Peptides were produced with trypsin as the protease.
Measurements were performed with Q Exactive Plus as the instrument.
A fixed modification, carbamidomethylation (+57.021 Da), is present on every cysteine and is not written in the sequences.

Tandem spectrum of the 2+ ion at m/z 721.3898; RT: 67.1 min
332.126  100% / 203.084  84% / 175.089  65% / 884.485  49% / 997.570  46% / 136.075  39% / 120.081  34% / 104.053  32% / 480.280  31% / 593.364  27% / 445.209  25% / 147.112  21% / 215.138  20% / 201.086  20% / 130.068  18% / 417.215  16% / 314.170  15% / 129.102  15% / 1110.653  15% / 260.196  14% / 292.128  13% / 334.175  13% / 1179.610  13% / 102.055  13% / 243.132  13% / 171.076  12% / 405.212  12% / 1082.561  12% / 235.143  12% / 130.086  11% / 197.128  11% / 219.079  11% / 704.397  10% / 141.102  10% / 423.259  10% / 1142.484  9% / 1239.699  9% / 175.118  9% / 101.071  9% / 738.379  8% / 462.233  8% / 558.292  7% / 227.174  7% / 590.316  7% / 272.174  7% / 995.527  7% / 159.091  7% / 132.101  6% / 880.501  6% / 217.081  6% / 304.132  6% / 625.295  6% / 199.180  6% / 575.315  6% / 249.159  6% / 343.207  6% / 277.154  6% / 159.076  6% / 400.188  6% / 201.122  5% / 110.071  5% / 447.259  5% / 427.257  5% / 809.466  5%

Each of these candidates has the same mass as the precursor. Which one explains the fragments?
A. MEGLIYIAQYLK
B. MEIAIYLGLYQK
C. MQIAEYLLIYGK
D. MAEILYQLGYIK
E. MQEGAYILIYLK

MAEILYQLGYIK, labeled D. b and y ions matched to peaks: 3 for A, 5 for B, 3 for C, 13 for D and 3 for E.

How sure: confident
Peak labels:
mz,ion
147.112,y1
260.196,y2
423.259,y3
480.280,y4
593.364,y5
884.485,y7
997.570,y8
1110.653,y9
1239.699,y10
203.084,b2
332.126,b3
445.209,b4
558.292,b5
129.102,y1-H2O
130.086,y1-NH3
704.397,y6-NH3
175.089,a2
304.132,a3
417.215,a4
199.180,int IL-CO
201.086,int AE
215.138,int EI-CO
227.174,int IL
243.132,int EI
249.159,int LY-CO
277.154,int LY
292.128,int YQ
314.170,int AEI
334.175,int LGY
405.212,int LYQ
447.259,int LGYI
462.233,int YQLG
101.071,imm Q
102.055,imm E
104.053,imm M
136.075,imm Y